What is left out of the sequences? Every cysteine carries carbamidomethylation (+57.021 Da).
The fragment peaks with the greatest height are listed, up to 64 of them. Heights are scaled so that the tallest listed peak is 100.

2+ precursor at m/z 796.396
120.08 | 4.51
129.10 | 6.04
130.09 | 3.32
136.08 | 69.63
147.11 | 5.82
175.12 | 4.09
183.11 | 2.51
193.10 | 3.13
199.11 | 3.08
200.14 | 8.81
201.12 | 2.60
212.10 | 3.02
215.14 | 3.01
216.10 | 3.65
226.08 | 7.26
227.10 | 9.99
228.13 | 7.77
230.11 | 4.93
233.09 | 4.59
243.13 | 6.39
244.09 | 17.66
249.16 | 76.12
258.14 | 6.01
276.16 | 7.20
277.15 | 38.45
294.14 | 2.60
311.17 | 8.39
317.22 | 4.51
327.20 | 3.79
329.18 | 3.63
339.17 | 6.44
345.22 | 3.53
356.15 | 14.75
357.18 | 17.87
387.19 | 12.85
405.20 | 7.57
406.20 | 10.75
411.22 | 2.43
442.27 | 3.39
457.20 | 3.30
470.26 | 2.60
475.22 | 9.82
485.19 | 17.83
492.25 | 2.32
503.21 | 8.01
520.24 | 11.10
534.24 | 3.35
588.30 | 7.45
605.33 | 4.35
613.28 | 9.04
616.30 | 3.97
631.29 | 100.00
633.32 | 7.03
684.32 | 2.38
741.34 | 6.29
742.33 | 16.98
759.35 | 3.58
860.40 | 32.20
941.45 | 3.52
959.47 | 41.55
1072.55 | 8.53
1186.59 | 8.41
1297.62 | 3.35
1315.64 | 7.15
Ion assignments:
129.10,y1-H2O
130.09,y1-NH3
136.08,imm. Y
147.11,y1
183.11,int VT-H2O
199.11,int PE-CO
200.14,int NI-CO
201.12,int VT
212.10,int TQ-H2O
215.14,int LE-CO
216.10,int EN-CO
226.08,int EN-H2O
227.10,int PE
228.13,int NI
230.11,int TQ
243.13,int LE
244.09,int EN
249.16,a2
258.14,y2-H2O
276.16,y2
277.15,b2
311.17,int VTQ-H2O
327.20,int NIV
329.18,int VTQ
339.17,int LEN-H2O
356.15,int PEE
357.18,int LEN
387.19,y3-H2O
405.20,y3
406.20,b3
442.27,int IVTQ
470.26,int LENI
485.19,int PEEE
492.25,a4
503.21,b4-NH3
520.24,b4
534.24,y4
605.33,a5
613.28,y5-H2O
616.30,b5-NH3
631.29,y5
633.32,b5
741.34,y6-H2O
742.33,y6-NH3
759.35,y6
860.40,y7
941.45,y8-H2O
959.47,y8
1072.55,y9
1186.59,y10
1297.62,y11-H2O
1315.64,y11
Call: YLENIVTQPEEEK 99%
PTMs: none; Calculated mass: 1590.7777 Da; Matched intensity: 93%; Bonds covered: 11 of 12

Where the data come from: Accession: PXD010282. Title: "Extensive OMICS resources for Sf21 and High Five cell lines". Organisms in this study: Spodoptera frugiperda and Trichoplusia ni. Proteins were digested with trypsin. Where isotope peaks gave a fragment's charge, it was converted to its singly charged m/z.